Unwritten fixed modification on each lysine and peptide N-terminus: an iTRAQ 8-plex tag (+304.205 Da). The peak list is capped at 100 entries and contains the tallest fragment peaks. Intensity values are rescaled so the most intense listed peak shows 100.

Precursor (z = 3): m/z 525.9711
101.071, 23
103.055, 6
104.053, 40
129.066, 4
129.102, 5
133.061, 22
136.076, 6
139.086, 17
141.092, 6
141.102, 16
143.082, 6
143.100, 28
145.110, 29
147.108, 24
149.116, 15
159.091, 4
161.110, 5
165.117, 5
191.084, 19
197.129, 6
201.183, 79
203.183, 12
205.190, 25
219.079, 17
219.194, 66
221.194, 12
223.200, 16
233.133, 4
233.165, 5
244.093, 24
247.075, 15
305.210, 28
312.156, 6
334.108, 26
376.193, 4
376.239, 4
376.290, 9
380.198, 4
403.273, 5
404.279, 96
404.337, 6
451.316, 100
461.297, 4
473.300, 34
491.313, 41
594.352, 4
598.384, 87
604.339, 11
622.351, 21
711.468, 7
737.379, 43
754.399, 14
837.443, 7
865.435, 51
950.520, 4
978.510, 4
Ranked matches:
#1 VSMDQLFK - 99%
Mods: only the fixed ones
Formula: C57[13C]14H118N16[15N]2O19S
Monoisotopic mass: 1574.8952 Da
Error: -2.3 ppm
Intensity explained: 59%
Cleavages seen: 7 of 7
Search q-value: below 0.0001
Precursor neutral mass: 1574.891 Da
Residues whose order the peaks leave open: none
Fragment matches:
| m/z | ion |
|---|---|
| 451.316 | y1 |
| 598.384 | y2 |
| 711.468 | y3 |
| 404.279 | b1 |
| 491.313 | b2 |
| 622.351 | b3 |
| 737.379 | b4 |
| 865.435 | b5 |
| 978.510 | b6 |
| 473.300 | b2-H2O |
| 604.339 | b3-H2O |
| 594.352 | a3 |
| 837.443 | a5 |
| 950.520 | a6 |
| 191.084 | SM-CO internal |
| 219.079 | SM internal |
| 244.093 | DQ internal |
| 247.075 | MD internal |
| 334.108 | SMD internal |
| 101.071 | imm(Q) |
| 104.053 | imm(M) |
| 305.210 | cleaved tag |

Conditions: Derived from Acanthochromis polyacanthus. Sample conditions: material: whole brain; time: juvenile, 5 weeks old; extract: protein, tryptic peptides, SCX fractionated; mixed channels: control and elevated CO2 (short-term, long-term, inter-generational) for sensitive and tolerant parental phenotypes. The digestion used trypsin. Acquired on Q Exactive HF.